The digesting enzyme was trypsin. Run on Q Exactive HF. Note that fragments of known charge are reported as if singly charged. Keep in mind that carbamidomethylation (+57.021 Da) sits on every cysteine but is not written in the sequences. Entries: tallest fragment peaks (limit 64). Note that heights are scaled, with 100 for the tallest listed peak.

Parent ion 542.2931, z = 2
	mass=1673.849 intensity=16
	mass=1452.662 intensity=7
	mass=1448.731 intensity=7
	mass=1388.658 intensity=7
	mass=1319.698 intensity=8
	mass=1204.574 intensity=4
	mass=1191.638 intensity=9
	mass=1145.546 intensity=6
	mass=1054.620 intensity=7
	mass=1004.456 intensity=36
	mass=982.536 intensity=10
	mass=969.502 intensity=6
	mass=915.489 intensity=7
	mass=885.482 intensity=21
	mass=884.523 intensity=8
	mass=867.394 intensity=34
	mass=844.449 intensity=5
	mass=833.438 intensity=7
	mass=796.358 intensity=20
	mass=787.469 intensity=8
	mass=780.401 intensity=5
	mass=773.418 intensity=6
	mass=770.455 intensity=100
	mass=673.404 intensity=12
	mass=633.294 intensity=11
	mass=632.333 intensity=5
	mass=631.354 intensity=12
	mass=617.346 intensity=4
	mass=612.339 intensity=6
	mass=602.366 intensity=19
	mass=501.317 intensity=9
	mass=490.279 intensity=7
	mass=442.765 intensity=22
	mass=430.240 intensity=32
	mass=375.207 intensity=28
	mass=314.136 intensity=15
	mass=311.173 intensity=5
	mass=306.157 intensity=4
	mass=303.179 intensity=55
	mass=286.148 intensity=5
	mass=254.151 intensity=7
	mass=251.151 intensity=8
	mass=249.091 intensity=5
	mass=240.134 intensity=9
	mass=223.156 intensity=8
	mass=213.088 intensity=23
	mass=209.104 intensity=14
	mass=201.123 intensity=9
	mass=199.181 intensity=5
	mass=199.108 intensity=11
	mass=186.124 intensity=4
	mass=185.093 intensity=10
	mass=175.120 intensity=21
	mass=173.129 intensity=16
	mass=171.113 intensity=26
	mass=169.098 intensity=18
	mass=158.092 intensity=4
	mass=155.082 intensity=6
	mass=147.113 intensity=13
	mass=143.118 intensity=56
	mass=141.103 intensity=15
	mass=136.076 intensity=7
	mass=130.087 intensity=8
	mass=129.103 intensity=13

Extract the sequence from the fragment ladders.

The neutral mass calculated from the precursor m/z 542.2931 and charge 2+ is 1082.572 Da.

Stepping through the y ions from the C-terminus, beginning from water plus a proton (19.018):
y1 175.120: +156.102 = R
y(n) 501.317: +326.197 = unidentified residues
y(n) 602.366: +101.049 = T
y(n) 673.404: +71.038 = A
y(n) 770.455: +97.051 = P
y(n) 885.482: +115.027 = D
y(n) 982.536: +97.054 = P
Delta mass, final y ion to intact peptide (MH+): 101.04 = T

b ions: N-terminus first, starting mass one proton (1.007):
b2 199.108: +198.101 = a mass that would fit P + T
b3 314.136: +115.028 = D

Sequence with mass gaps: TPDPAT{326.197}R.

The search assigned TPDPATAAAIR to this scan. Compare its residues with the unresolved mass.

326.197: AAAI, 326.195 by calculation
Whole peptide: calculated 1082.572 Da, measured 1082.572.

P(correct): 99%
Identified fragments: {"y_8": 770.46, "a_2": 171.11, "y_1": 175.12, "y_9": 885.48, "y_6": 602.37, "b_3": 314.14, "y_7": 673.40, "b_2": 199.11, "y_10": 982.54, "y_5": 501.32, "y_1-NH3": 158.09}